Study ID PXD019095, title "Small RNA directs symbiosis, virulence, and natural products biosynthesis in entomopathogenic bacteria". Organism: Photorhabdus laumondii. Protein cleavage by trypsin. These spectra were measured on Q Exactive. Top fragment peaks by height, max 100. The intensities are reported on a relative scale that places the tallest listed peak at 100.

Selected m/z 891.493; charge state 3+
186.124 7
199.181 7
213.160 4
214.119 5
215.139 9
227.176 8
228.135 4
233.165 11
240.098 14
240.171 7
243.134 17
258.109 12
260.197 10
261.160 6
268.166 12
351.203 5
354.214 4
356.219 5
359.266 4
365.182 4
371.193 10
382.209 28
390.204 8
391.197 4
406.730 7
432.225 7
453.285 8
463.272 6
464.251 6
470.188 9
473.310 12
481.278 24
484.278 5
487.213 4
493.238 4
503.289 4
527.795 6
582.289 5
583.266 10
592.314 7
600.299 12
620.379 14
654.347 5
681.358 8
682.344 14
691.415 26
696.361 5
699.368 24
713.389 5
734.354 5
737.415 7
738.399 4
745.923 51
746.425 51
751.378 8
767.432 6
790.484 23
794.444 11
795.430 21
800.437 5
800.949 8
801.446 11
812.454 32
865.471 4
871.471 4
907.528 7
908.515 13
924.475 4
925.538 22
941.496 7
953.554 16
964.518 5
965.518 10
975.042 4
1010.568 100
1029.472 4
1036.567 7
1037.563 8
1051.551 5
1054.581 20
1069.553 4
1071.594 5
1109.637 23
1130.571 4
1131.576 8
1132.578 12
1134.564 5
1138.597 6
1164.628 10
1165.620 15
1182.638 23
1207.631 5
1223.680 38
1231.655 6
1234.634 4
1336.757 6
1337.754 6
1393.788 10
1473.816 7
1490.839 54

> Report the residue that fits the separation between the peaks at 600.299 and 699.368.
gap=99.069; residue=valine (V); residue mass=99.068

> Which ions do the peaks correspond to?
- y2 +IK, 260.197
- y3 +V, 359.266
- y4 +N, 473.310
- y5 +F, 620.379
- y6 +A, 691.415
- y7 +V, 790.484
- y8 +Y, 953.554
- y9 +G, 1010.568
- y10 +V, 1109.637
- y11 +N, 1223.680
- y13 +GL, 1393.788
- y14 +P, 1490.839
- y14^2, 745.923
- b4, 487.213
- b5 +I, 600.299
- b6 +V, 699.368
- b7 +L, 812.454
- b7^2, 406.730
- b8 +L, 925.538
- b8^2, 463.272
- b9 +E, 1054.581
- b9^2, 527.795
- b10 +Q, 1182.638
- y14-NH3, 1473.816
- y14-NH3^2, 737.415
- y15-NH3^2, 801.446
- y16-H2O^2, 865.471
- b4-NH3, 470.188
- b5-H2O, 582.289
- b6-H2O, 681.358
- b6-NH3, 682.344
- b7-H2O, 794.444
- b7-NH3, 795.430
- b8-H2O, 907.528
- b8-NH3, 908.515
- b9-H2O, 1036.567
- b9-NH3, 1037.563
- b10-H2O, 1164.628
- b10-NH3, 1165.620
- precursor^2, 1336.757
- NV-CO internal, 186.124
- LL-CO internal, 199.181
- IV internal, 213.160
- NV internal, 214.119
- LE-CO internal, 215.139
- LL internal, 227.176
- LN internal, 228.135
- EQ-H2O internal, 240.098
- LE internal, 243.134
- EQ internal, 258.109
- PGL internal, 268.166
- LLE internal, 356.219
- LEQ internal, 371.193
- PGLN internal, 382.209
- VAFN internal, 432.225
- PGLNV internal, 481.278
- LLEQ internal, 484.278
- y14^2 13C, 746.425

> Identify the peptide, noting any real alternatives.
QDKDIVLLEQPGLNVGYVAFNVIK
Estimated confidence: 0.99
Probable co-eluting peptide: FIELIDALSTETEDMPLHVQTDR, 3+, precursor 891.78. Ions: b2 261.160, b3 390.204, y3 391.197, b4 503.289, y8 965.518